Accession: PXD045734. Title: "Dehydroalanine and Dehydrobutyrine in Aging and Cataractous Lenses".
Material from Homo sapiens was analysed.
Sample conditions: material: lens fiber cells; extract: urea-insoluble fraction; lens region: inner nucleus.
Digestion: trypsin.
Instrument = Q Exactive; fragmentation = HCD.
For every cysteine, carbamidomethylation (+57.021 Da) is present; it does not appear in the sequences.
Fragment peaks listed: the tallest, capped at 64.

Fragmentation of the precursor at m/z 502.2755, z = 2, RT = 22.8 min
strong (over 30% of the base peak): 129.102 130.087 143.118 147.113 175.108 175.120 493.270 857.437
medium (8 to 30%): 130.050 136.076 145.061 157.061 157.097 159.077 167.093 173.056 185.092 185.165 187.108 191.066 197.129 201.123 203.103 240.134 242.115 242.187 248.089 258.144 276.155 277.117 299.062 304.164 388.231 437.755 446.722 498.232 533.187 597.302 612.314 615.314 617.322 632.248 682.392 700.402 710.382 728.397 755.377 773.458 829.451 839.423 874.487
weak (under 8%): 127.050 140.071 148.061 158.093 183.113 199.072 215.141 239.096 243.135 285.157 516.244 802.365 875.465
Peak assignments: 147.113 y(1), 276.155 y(2), 773.458 y(6), 437.755 y(7)(2+), 516.244 b(4), 615.314 b(5), 728.397 b(6), 857.437 b(7), 129.102 y(1)-H2O, 130.087 y(1)-NH3, 258.144 y(2)-H2O, 498.232 b(4)-H2O, 597.302 b(5)-H2O, 710.382 b(6)-H2O, 839.423 b(7)-H2O, 203.103 a(2), 700.402 a(6), 493.270 p-H2O(2+), 215.141 int. LE-CO, 243.135 int. LE
Rank 1: ETERVLEK
Match confidence: confident
Intensity explained: 50%
Bond coverage: 6 of 7
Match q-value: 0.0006
From protein: Filensin (BFSP1, Q12934)
Taxon: Homo sapiens
Neutral mass: 1002.536 Da
Specificity: one end was not made by the enzyme